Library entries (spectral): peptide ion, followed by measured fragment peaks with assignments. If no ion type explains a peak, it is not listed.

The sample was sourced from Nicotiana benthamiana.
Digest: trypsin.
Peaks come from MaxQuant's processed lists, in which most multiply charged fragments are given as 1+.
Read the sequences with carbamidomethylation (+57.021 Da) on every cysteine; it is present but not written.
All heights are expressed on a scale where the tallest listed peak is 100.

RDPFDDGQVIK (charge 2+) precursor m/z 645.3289
BEGIN PEAKS
> 1289.65 100 parent
> 1143.54 12 b10
> 1115.55 6 y10-H2O
> 1030.46 30 b9
> 1018.52 9 y9
> 1002.46 13 a9
> 931.39 30 b8
> 903.39 3 a8
> 803.33 3 b7
> 746.31 15 b6
> 659.37 6 y6
> 631.28 12 b5
> 544.35 9 y5
> 516.26 3 b4
> 359.26 3 y3
> 272.14 19 b2
> 260.20 17 y2
> 147.11 27 y1
> 130.09 13 y1-NH3
> 129.10 23 y1-H2O
> 120.08 12 immonium F
> 101.07 5 immonium Q
END PEAKS
Match confidence: 0.99

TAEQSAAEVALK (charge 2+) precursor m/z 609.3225
BEGIN PEAKS
> 1045.55 32 y10
> 1027.54 9 y10-H2O
> 916.51 38 y9
> 899.48 18 y9-NH3
> 898.50 5 y9-H2O
> 788.45 95 y8
> 701.42 38 y7
> 630.38 42 y6
> 559.34 22 y5
> 449.75 6 y9-H2O++
> 430.30 24 y4
> 430.19 6 b4
> 331.23 21 y3
> 302.13 19 b3
> 300.15 6 int AEV
> 284.12 7 b3-H2O
> 260.20 12 y2
> 258.11 16 int EQ
> 240.10 33 int EQ-H2O
> 201.09 22 int AE
> 183.08 8 int AE-H2O
> 173.09 100 b2
> 155.08 7 b2-H2O
> 147.11 25 y1
> 145.10 83 a2
> 143.08 5 int AA
> 130.09 10 y1-NH3
> 129.10 21 y1-H2O
> 102.06 15 immonium E
> 101.07 14 immonium Q
END PEAKS
Match confidence: 0.99

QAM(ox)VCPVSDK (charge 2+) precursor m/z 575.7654
BEGIN PEAKS
> 1022.46 5 y9
> 986.41 4 b9-H2O
> 951.43 20 y8
> 887.43 20 y8-CH4SO
> 804.39 39 y7
> 784.35 4 b7-H2O
> 705.32 66 y6
> 688.30 7 y6-NH3
> 687.31 7 y6-H2O
> 588.23 7 b5-H2O
> 545.29 96 y5
> 527.28 4 y5-H2O
> 476.22 4 y8++
> 446.21 10 b4
> 429.18 18 b4-NH3
> 399.19 6 int PVSD
> 357.16 8 int VCP
> 349.17 52 y3
> 347.14 5 b3
> 330.11 100 b3-NH3
> 329.13 6 b3-H2O
> 283.14 4 b3-CH4SO
> 262.14 10 y2
> 260.11 5 int VC
> 247.11 4 int M(ox)V
> 219.12 5 int M(ox)V-CO
> 200.10 11 b2
> 187.11 15 int VS
> 183.08 4 b2-NH3
> 182.09 17 b2-H2O
> 172.11 14 a2
> 159.11 23 int VS-CO
> 147.11 22 y1
> 130.09 9 y1-NH3
> 129.10 32 y1-H2O
> 101.07 8 a1
END PEAKS
Match confidence: 0.99

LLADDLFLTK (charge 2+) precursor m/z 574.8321
BEGIN PEAKS
> 1035.57 15 y9
> 922.49 89 y8
> 904.48 2 y8-H2O
> 851.45 19 y7
> 736.42 7 y6
> 621.40 8 y5
> 528.27 1 b5
> 508.31 8 y4
> 491.21 3 int DDLF
> 415.18 6 int LADD
> 376.19 4 int DLF
> 362.21 1 int FLT
> 361.24 13 y3
> 344.15 3 int DDL
> 302.10 4 int ADD
> 298.21 1 b3
> 261.16 2 int LF
> 248.16 9 y2
> 233.16 1 int LF-CO
> 230.15 2 y2-H2O
> 229.12 2 int DL
> 227.18 35 b2
> 215.14 1 int LT
> 201.12 1 int DL-CO
> 199.18 100 a2
> 187.07 1 int AD
> 185.13 4 int LA
> 159.08 1 int AD-CO
> 157.13 5 int LA-CO
> 147.11 7 y1
> 130.09 4 y1-NH3
> 129.10 6 y1-H2O
> 120.08 8 immonium F
END PEAKS
Match confidence: 0.99

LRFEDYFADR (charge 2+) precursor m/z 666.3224
BEGIN PEAKS
> 1331.64 100 parent
> 1201.53 2 y9-NH3
> 1157.53 9 b9
> 1062.45 6 y8
> 1042.50 1 b8
> 971.46 2 b7
> 915.38 1 y7
> 824.39 2 b6
> 786.34 2 y6
> 671.32 11 y5
> 661.33 11 b5
> 546.30 1 b4
> 273.12 1 y2-NH3
> 270.19 1 b2
> 253.17 5 b2-NH3
> 175.12 14 y1
> 158.09 2 y1-NH3
> 136.08 2 immonium Y
> 120.08 4 immonium F
> 112.09 1 immonium R-NH3
> 102.06 1 immonium E
END PEAKS
Match confidence: 0.99